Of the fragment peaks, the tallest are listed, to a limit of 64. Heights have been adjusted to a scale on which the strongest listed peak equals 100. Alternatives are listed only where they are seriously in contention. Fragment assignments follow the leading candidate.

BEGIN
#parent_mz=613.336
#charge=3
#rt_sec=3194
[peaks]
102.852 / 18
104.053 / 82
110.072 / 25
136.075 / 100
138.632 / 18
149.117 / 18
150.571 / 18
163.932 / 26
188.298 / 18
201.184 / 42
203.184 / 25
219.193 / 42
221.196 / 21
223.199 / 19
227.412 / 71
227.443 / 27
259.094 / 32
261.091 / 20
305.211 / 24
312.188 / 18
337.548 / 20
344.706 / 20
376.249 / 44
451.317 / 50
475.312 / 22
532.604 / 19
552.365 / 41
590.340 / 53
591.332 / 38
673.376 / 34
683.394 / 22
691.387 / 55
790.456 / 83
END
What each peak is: y1 at 451.317, y2 at 552.365, y3 at 683.394, b1 at 376.249, b2 at 475.312, b3 at 590.340, b4 at 691.387, b5 at 790.456, b4-H2O at 673.376, immonium M at 104.053, immonium Y at 136.075, whole tag at 305.211
Rank 1: (+304.21)-AVDTVMAYMTK(+304.21) - 99%
Elemental formula: C67[13C]14H136N18[15N]2O23S2
Calculated monoisotopic mass: 1836.9939 Da
Share of listed intensity explained: 52%
Bond coverage: 8 of 10
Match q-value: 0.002
Neutral mass: 1836.986 Da

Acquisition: The biological source of the sample is Capra hircus. Recorded for this sample: strain: Anhui white goat; material: ovary; itraq mix: prepubertal and pubertal ovaries. Proteins were proteolysed with trypsin. Instrument: Q Exactive HF.